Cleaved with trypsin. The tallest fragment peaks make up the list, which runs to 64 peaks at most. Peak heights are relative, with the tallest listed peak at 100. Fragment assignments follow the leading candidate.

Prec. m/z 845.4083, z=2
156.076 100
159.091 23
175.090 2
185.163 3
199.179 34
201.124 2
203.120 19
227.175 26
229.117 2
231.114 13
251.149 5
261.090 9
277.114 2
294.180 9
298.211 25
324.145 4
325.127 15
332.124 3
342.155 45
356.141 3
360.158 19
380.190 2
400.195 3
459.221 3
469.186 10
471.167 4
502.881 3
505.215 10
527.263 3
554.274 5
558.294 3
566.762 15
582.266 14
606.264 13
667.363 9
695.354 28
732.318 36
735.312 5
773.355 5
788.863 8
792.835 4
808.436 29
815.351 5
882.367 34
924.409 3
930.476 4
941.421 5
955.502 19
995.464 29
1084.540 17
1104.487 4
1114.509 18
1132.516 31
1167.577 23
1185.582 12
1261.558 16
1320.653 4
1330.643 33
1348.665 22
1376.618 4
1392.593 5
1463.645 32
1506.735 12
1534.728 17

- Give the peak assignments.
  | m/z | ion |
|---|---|
| 156.076 | y(1) +H |
| 342.155 | y(2) +W |
| 505.215 | y(3) +Y |
| 606.264 | y(4) +T |
| 735.312 | y(5) +E |
| 882.367 | y(6) +F |
| 995.464 | y(7) +L |
| 1132.516 | y(8) +H |
| 566.762 | y(8)++ |
| 1261.558 | y(9) +E |
| 1392.593 | y(10) +M |
| 1463.645 | y(11) +A |
| 732.318 | y(11)++ |
| 788.863 | y(12)++ +I |
| 227.175 | b(2) +LI |
| 298.211 | b(3) +A |
| 558.294 | b(5) +ME |
| 695.354 | b(6) +H |
| 808.436 | b(7) +L |
| 955.502 | b(8) +F |
| 1084.540 | b(9) +E |
| 1185.582 | b(10) +T |
| 1348.665 | b(11) +Y |
| 1534.728 | b(12) +W |
| 324.145 | y(2)-H2O |
| 1114.509 | y(8)-H2O |
| 1167.577 | b(10)-H2O |
| 1330.643 | b(11)-H2O |
| 199.179 | a(2) |
| 1320.653 | a(11) |
| 1506.735 | a(12) |
| 251.149 | int. HL |
| 261.090 | int. ME |
| 332.124 | int. AME |
| 380.190 | int. EHL |
| 469.186 | int. AMEH |
| 527.263 | int. EHLF |
| 159.091 | imm. W |

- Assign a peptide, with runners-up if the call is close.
  #1 LIAMEHLFETYWH, 0.99

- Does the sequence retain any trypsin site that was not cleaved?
  The peptide contains none.

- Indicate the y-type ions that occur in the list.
  y1, y2, y3, y4, y5, y6, y7, y8, y9, y10, y11 and y12.